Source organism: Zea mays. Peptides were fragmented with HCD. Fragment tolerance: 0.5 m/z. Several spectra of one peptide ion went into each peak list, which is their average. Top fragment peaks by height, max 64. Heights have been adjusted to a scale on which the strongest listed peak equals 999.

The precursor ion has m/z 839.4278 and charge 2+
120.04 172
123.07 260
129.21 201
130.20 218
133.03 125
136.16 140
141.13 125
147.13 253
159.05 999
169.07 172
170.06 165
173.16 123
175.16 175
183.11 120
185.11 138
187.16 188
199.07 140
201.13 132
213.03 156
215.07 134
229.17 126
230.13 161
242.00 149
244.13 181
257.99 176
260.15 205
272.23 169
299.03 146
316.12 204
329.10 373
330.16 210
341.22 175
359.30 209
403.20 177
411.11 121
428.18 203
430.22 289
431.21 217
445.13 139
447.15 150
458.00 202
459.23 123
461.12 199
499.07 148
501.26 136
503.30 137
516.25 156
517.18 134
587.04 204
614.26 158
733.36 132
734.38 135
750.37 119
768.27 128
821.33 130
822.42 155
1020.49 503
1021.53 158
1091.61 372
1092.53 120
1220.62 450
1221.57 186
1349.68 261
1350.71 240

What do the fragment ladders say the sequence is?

For the precursor at m/z 839.4278 in charge state 2+, the neutral mass is 1676.841 Da.

y ions read from the C-terminal end; the starting point is water plus a proton (19.018):
y1 147.13: +128.11 = K/Q
y2 260.15: +113.02 = L/I
y3 359.30: +99.15 = V
y4 430.22: +70.92 = A
y5 501.26: +71.04 = A
y6 614.26: +113.00 = L/I
y? 1020.49: +406.23 = a stretch of undetermined residues
y? 1091.61: +71.12 = A
y? 1220.62: +129.01 = E
y? 1349.68: +129.06 = E
MH+ minus the last y ion: 328.17 = a stretch of undetermined residues

b series read N-terminus first; origin at a proton (1.007):
b? 329.10: +328.09 = a stretch of undetermined residues
b? 821.33: +492.23 = a stretch of undetermined residues

From b 821.33, y 1020.49 and the neutral mass: 162.96 = Y
From b 821.33, y 614.26 and the neutral mass: 243.27 = maybe D + K/Q, or E + N, or G + W, or R + S; order not shown

That gives {328.09}EEAY{243.27}LAAVL(K/Q); these steps do not settle the rest. Mass does not tell L from I, so L stands for either.

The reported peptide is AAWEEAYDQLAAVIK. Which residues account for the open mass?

AAW weighs 328.154, for the gap of 328.09.
DQ weighs 243.086, for the gap of 243.27.
Its calculated mass is 1676.841 Da, and the precursor gives 1676.841.

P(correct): 0.99
Annotated peaks: imm(Y) at 136.16, y1+ at 147.13, imm(W) at 159.05, y2+ at 260.15, b3+ at 329.10, y3-H2O+ at 341.22, y3+ at 359.30, y4+ at 430.22, y5+ at 501.26, y6+ at 614.26, b7+ at 821.33, y9+ at 1020.49, y9+ isotope at 1021.53, y10+ at 1091.61, y10+ isotope at 1092.53, y11+ at 1220.62, y11+ isotope at 1221.57, y12+ at 1349.68, y12+ isotope at 1350.71